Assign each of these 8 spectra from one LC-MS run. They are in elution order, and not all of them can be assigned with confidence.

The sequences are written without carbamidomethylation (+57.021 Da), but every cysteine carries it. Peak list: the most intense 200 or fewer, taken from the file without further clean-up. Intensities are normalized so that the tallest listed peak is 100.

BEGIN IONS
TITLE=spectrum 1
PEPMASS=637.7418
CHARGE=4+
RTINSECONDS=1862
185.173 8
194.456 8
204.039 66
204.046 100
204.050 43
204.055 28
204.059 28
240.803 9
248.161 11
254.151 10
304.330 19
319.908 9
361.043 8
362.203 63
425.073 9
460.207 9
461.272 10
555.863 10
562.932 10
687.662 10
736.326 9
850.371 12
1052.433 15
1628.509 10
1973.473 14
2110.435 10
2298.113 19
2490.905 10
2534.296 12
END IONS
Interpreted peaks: y2 +TK (248.161) | y4 +GG (362.203) | y5 +V (461.272) | y7 +DC (736.326) | y8 +N (850.371) | y10 +SD (1052.433)
Proposed sequence: CMM(ox)HHSFSSQCSSDNDCVGGTK
Probability: 45%
Next best: CM(ox)MHHSFSSQCSSDNDCVGGTK 45%

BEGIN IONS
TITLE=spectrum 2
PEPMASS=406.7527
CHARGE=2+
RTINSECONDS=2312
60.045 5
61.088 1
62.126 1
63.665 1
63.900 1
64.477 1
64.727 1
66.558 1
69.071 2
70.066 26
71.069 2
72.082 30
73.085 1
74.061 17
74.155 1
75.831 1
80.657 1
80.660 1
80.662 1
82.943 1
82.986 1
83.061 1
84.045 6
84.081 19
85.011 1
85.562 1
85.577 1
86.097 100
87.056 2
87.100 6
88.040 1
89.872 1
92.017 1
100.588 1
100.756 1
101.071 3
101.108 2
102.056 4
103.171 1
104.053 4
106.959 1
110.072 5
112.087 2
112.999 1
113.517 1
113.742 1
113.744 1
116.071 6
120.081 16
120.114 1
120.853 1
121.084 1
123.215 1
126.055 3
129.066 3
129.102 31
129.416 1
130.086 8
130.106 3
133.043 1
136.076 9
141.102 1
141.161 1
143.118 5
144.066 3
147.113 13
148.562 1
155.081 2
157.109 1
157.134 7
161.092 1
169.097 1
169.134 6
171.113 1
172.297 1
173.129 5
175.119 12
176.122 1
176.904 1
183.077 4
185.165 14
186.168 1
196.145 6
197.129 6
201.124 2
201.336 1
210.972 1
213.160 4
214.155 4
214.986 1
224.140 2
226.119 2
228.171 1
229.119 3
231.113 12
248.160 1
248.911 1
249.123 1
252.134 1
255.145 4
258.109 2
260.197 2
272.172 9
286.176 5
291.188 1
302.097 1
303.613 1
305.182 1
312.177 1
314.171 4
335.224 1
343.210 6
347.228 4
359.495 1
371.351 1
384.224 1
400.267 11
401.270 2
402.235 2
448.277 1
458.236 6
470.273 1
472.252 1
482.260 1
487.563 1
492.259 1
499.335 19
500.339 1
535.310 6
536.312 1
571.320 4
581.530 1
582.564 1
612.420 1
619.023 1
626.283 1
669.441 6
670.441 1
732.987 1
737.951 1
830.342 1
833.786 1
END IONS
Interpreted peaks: y1 +R (175.119) | y2 +P (272.172) | y3 +K (400.267) | y4 +V (499.335) | y5 +L (612.420) | y6 +G (669.441) | y6^2 (335.224) | b1 +(ac)-T (144.066) | b3 +GL (314.171) | y1-18 (157.109) | y2-17 (255.145) | b2-18 (183.077) | a1 (116.071) | a3 (286.176) | internal-GL-28 (143.118) | internal-GL (171.113) | internal-LV-28 (185.165) | internal-LV (213.160) | internal-VK (228.171) | Imm-P (70.066) | Imm-V (72.082) | Imm-T (74.061) | Imm-K-17 (84.081) | Imm-L/I (86.097) | Imm-K (101.108) | Imm-R-17 (112.087) | Imm-P+i (71.069) | Imm-V+i (73.085) | Imm-L/I+i (87.100) | y1+i (176.122) | internal-LV-28+i (186.168) | y3+i (401.270) | y4+i (500.339) | y6+i (670.441)
Proposed sequence: (ac)-TGLVKPR
Probability: 99%
Molecular formula: C36H65N11O10
Calculated monoisotopic mass: 811.4916 Da
Intensity explained: 54%

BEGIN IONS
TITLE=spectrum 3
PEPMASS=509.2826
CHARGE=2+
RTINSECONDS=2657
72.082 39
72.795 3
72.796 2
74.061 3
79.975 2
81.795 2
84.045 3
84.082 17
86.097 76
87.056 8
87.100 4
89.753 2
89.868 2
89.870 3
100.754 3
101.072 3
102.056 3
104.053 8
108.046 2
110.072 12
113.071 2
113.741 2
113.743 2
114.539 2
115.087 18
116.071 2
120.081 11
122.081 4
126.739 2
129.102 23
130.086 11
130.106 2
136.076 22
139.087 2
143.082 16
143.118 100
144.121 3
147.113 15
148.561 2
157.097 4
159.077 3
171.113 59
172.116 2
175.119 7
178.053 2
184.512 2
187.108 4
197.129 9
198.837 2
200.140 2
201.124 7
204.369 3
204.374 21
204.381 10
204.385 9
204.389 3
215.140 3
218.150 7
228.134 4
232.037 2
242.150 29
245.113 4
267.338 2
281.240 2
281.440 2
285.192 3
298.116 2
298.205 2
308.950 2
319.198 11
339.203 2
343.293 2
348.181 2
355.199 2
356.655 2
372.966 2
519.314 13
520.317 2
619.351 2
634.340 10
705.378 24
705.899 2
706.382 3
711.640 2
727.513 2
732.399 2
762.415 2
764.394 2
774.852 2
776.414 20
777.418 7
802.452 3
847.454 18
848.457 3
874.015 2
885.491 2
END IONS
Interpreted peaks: y1 +K (147.113) | y2 +A (218.150) | y3 +T (319.198) | y5 +SL (519.314) | y6 +D (634.340) | y7 +A (705.378) | y8 +A (776.414) | y9 +A (847.454) | b2 +GL (171.113) | b3 +A (242.150) | y1-18 (129.102) | y1-17 (130.086) | y2-18 (200.140) | y2-17 (201.124) | a2 (143.118) | internal-AA-28 (115.087) | internal-AA (143.082) | internal-LT-18 (197.129) | internal-LT (215.140) | Imm-T (74.061) | Imm-K-17 (84.082) | Imm-L/I (86.097) | Imm-L/I+i (87.100) | y1-18+i (130.106) | a2+i (144.121) | b2+i (172.116) | y5+i (520.317) | y7+i (706.382) | y8+i (777.418) | y9+i (848.457)
Proposed sequence: GLAAADSLTAK
Probability: 99%
Molecular formula: C43H76N12O16
Calculated monoisotopic mass: 1016.5502 Da
Intensity explained: 65%

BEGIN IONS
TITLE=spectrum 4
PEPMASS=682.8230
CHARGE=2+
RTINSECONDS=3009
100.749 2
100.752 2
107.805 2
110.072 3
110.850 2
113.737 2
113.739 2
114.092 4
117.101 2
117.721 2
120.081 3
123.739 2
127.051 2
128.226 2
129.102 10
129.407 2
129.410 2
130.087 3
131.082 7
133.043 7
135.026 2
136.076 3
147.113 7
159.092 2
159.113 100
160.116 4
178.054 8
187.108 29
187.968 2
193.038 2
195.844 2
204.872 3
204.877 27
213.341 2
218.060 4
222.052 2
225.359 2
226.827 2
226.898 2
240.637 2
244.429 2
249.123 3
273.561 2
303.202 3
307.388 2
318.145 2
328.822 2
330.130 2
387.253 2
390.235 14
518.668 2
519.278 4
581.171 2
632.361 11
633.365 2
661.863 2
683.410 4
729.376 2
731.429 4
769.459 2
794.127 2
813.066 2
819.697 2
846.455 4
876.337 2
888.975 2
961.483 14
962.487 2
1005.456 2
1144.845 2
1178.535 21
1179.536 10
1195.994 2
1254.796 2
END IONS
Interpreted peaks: y1 +K (147.113) | y3 +GV (303.202) | y4 +S (390.235) | y5 +E (519.278) | y6 +L (632.361) | y7 +V (731.429) | y8 +D (846.455) | y9 +D (961.483) | y11 +GC (1178.535) | b2 +SV (187.108) | y1-18 (129.102) | y1-17 (130.087) | a2 (159.113) | internal-GC (218.060) | internal-DDV (330.130) | Imm-C(cam) (133.043) | a2+i (160.116) | y6+i (633.365) | y9+i (962.487) | y11+i (1179.536)
Proposed sequence: SVGCDDVLESGVK
Probability: 99%
Molecular formula: C55H93N15O23S
Calculated monoisotopic mass: 1363.6289 Da
Intensity explained: 63%

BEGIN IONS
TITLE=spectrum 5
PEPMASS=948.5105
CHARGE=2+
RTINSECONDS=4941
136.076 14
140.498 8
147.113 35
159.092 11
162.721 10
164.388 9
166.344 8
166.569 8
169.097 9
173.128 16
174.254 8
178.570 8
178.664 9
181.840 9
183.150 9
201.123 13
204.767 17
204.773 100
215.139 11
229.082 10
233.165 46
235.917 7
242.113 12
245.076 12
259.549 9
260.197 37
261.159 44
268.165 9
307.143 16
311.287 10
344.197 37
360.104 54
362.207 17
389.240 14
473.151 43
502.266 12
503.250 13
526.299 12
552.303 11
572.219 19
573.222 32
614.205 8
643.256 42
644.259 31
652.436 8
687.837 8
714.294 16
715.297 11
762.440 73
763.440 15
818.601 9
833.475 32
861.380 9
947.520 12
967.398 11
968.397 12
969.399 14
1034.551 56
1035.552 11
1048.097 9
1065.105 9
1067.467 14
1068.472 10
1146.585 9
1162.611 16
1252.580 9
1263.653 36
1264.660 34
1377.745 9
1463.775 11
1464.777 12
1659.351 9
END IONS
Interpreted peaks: y1 +K (147.113) | y2 +L (260.197) | y3 +E (389.240) | y4 +Y (552.303) | y6 +PL (762.440) | y7 +A (833.475) | y9 +SN (1034.551) | y10 +Q (1162.611) | y11 +T (1263.653) | y13 +SL (1463.775) | b2 +LF (261.159) | b3 +T (362.207) | b3-18 (344.197) | b5-18 (502.266) | a2 (233.165) | internal-PLYE (503.250) | Imm-Y (136.076) | y6+i (763.440) | y9+i (1035.552) | y11+i (1264.660) | y13+i (1464.777)
Proposed sequence: LFTASLTQSNAPLYELK
Probability: 99%
Molecular formula: C87H138N20O27
Calculated monoisotopic mass: 1895.0040 Da
Intensity explained: 42%

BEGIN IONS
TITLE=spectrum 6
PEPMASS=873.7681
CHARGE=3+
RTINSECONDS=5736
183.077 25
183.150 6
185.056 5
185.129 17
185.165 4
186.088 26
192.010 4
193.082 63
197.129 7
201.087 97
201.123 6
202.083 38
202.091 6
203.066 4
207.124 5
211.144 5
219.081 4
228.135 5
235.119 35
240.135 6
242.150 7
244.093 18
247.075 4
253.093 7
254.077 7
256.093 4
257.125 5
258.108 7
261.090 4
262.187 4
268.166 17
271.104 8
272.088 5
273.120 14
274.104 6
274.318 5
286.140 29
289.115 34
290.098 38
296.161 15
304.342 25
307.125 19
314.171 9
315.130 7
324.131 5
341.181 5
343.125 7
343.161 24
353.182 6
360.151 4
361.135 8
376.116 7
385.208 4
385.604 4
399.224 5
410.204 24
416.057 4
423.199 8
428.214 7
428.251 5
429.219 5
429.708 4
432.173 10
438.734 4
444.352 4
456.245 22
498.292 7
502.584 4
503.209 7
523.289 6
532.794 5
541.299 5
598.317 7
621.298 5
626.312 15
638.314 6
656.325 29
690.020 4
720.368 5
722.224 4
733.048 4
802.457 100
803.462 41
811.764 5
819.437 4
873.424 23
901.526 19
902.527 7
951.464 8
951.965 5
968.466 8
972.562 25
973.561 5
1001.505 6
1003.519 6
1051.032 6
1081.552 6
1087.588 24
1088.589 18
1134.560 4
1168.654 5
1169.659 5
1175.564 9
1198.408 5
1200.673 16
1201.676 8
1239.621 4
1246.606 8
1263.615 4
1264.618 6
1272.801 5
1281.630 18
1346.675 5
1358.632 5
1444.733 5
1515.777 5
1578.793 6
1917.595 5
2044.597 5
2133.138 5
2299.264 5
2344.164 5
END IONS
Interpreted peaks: y2 +SS (193.082) | y3 +N (307.125) | b2 +EA (201.087) | b3 +I (314.171) | b5 +GG (428.214) | b6 +I (541.299) | b7 +D (656.325) | b10 +PHL (1003.519) | b11 +M (1134.560) | b12 +F (1281.630) | b15 +PSI (1578.793) | b18^2 +HDA (951.464) | y3-18 (289.115) | y3-17 (290.098) | y4-18 (360.151) | y4-17 (361.135) | y5-17 (432.173) | y6-17 (503.209) | b2-18 (183.077) | b3-18 (296.161) | b4-18 (353.182) | b5-18 (410.204) | b6-18 (523.289) | b7-18 (638.314) | b12-18 (1263.615) | internal-IGG (228.135) | internal-AIG (242.150) | internal-AAN (257.125) | internal-ANS (273.120) | internal-HDA (324.131) | internal-GGID (343.161) | internal-DAVV (385.208) | internal-HDAV (423.199) | internal-PSIHDA (621.298) | internal-PHLMF (626.312) | b2+i (202.091) | b18^2+i (951.965) | b12-18+i (1264.618)
Proposed sequence: EAIGGIDPHLMFPSIHDAVVAAANSS
Probability: 90%
Molecular formula: C115H179N31O37S
Calculated monoisotopic mass: 2618.2799 Da
Intensity explained: 40%
Probably co-isolated: AVDMELDAVPFLGNVR, charge 2, m/z 873.45; its peaks: b3 (286.140) | y7 (802.457) | y8 (901.526) | y9 (972.562) | y10 (1087.588) | y11 (1200.673)

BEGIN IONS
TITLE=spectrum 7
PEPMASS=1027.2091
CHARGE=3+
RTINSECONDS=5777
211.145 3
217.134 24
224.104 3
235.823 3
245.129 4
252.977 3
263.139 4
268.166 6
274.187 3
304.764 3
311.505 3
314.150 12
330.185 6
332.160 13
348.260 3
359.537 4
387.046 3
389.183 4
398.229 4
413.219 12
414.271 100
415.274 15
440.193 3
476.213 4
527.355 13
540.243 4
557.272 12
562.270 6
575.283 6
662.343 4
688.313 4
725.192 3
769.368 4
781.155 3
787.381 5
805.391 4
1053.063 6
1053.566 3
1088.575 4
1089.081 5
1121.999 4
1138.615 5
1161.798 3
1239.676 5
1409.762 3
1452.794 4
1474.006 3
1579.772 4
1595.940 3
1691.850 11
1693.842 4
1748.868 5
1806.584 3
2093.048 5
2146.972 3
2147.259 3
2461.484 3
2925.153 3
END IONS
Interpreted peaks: y4 (414.271) | y5 +I (527.355) | y12 (1239.676) | y14 +GR (1452.794) | y21^2 (1053.063) | y22^2 +A (1088.575) | b4 (389.183) | b5 +S (476.213) | b6 +V (575.283) | b8 +MV (805.391) | b3-18 (224.104) | b6-18 (557.272) | b7-18 (688.313) | b8-18 (787.381) | internal-IP (211.145) | internal-PF-28 (217.134) | internal-PF (245.129) | internal-VAP (268.166) | internal-SPF-18 (314.150) | internal-VMV (330.185) | internal-SPF (332.160) | internal-PEAGNA (540.243) | internal-PFSVM (562.270) | y4+i (415.274) | y21^2+i (1053.566) | y22^2+i (1089.081)
Proposed sequence: GSPFSVMVVAPEAGNAIGRPCGVGLEIPGLK
Probability: 90%
Molecular formula: C136H223N37O40S2
Calculated monoisotopic mass: 3078.5994 Da
Intensity explained: 68%

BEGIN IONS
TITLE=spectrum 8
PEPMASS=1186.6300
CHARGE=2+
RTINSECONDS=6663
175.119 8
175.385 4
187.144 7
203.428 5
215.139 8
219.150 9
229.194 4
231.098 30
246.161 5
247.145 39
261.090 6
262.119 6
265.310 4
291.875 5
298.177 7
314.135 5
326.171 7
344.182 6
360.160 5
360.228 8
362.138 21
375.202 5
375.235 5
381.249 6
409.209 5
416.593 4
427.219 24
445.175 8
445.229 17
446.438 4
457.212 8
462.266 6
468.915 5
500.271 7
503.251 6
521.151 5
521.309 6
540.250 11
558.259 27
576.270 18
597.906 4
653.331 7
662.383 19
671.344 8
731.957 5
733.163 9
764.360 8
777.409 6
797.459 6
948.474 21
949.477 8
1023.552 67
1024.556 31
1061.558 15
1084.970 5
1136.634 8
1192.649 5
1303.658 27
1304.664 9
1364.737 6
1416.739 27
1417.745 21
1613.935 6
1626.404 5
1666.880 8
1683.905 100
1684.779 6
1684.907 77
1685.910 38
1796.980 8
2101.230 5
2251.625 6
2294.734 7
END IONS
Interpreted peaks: y1 +R (175.119) | y3 +SL (375.235) | y4 +S (462.266) | y6 +SL (662.383) | y7 +D (777.409) | y9 +GN (948.474) | y10 +L (1061.558) | y12 +NQ (1303.658) | y13 +L (1416.739) | y16 +PGI (1683.905) | y17 +L (1796.980) | b2 +TI (215.139) | b4 +TE (445.229) | b5 +M (576.270) | y16-17 (1666.880) | b3-18 (298.177) | b4-18 (427.219) | b5-18 (558.259) | b6-18 (671.344) | a2 (187.144) | internal-TE (231.098) | internal-EM (261.090) | internal-ITE-18 (326.171) | internal-ITE (344.182) | internal-TEM (362.138) | internal-LPGI (381.249) | y9+i (949.477) | y12+i (1304.664) | y13+i (1417.745) | y16+i (1684.907) | y16+2i (1685.910)
Proposed sequence: TITEMLPGILNQLGNDSLSSLR
Probability: 99%
Molecular formula: C101H174N28O35S
Calculated monoisotopic mass: 2371.2417 Da
Intensity explained: 62%

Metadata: The proteins underwent trypsin digestion. Which instrument? Q Exactive.